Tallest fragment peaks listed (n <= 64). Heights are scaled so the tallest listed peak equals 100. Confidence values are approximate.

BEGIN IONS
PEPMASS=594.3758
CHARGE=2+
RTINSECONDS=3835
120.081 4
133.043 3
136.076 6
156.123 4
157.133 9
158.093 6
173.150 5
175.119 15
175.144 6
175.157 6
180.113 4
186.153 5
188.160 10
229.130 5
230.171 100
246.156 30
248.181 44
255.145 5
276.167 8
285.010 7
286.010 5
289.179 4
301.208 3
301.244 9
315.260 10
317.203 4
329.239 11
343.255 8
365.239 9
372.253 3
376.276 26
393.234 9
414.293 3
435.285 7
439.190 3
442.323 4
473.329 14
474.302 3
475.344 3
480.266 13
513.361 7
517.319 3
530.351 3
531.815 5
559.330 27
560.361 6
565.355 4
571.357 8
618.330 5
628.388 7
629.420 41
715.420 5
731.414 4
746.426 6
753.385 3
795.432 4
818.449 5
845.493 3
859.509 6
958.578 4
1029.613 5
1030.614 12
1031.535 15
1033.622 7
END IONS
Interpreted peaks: 376.276 (y1) | 473.329 (y2) | 560.361 (y3) | 746.426 (y5) | 859.509 (y6) | 329.239 (b1) | 442.323 (b2) | 628.388 (b4) | 715.420 (b5) | 301.244 (a1) | 230.171 (tag ion)
Leading candidate: (tmt)-VLGESPK(tmt)
Reliability: 95%
PTMs: a TMT 6/10/11-plex tag on the N-terminus and a TMT 6/10/11-plex tag on K7; Chemical formula: C48[13C]8H96N10[15N]2O15; Theoretical neutral mass: 1186.7327 Da; Error: +3.6 ppm; Cleavages seen: 5 of 6; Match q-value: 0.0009; Measured neutral mass: 1186.737 Da; Order not shown by the fragments: G3-E4

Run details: The material is from Mus musculus. Triton X-100 insoluble spinal cord fraction, EasyPep trypsin/Lys-C digestion, TMT labelling, pooled, high-pH reversed-phase fractionation into 8 fractions, 135 min nanoLC gradient, Orbitrap Fusion Lumos, MS2 at 50k resolution. Sample conditions: material: spinal cord, Triton X-100 insoluble fraction; extract: 0.5% Triton X-100 insoluble fraction. Digestion of the proteins employed trypsin. Measured on Orbitrap Fusion Lumos.